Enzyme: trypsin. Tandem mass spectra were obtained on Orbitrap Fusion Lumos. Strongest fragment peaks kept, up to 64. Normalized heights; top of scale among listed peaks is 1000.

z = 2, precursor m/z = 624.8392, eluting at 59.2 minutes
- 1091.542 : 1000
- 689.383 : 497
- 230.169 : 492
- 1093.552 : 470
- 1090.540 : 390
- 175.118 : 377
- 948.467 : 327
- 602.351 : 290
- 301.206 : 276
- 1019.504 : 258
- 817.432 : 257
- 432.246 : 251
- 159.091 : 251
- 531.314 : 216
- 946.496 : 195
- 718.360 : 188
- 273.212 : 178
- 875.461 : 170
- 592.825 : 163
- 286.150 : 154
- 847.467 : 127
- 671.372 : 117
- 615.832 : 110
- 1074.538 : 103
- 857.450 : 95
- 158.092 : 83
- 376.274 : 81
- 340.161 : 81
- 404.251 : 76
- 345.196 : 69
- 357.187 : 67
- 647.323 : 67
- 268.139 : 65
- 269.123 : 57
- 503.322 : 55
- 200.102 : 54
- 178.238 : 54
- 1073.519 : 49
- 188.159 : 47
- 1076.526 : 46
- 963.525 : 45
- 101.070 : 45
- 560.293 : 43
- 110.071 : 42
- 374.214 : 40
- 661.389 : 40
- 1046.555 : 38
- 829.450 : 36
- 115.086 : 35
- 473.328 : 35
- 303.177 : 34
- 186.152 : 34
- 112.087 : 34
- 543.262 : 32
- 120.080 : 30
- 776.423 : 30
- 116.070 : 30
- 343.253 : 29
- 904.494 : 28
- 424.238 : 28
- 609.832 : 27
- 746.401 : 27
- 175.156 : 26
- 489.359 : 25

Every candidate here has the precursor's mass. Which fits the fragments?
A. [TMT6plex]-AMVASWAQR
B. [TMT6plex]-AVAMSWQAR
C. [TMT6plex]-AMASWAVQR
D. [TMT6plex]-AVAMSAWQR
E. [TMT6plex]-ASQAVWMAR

[TMT6plex]-AMVASWAQR, option A. Matched b and y fragment ions: 15 for A, 9 for B, 8 for C, 9 for D and 3 for E.

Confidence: 99%
Assignments: imm(Q) = 101.070, imm(R-NH3) = 112.087, y1-NH3 = 158.092, imm(W) = 159.091, y1 = 175.118, internal AQ = 200.102, whole tag = 230.169, a1 = 273.212, y2-NH3 = 286.150, b1 = 301.206, y2 = 303.177, y3-NH3 = 357.187, y3 = 374.214, a2 = 404.251, b2 = 432.246, a3 = 503.322, b3 = 531.314, y4-NH3 = 543.262, y4 = 560.293, b4 = 602.351, precursor-H2O 2+ = 615.832, y5 = 647.323, a5 = 661.389, b5-H2O = 671.372, b5 = 689.383, y6 = 718.360, y7 = 817.432, a6 = 847.467, b6-H2O = 857.450, b6 = 875.461, b7 = 946.496, y8 = 948.467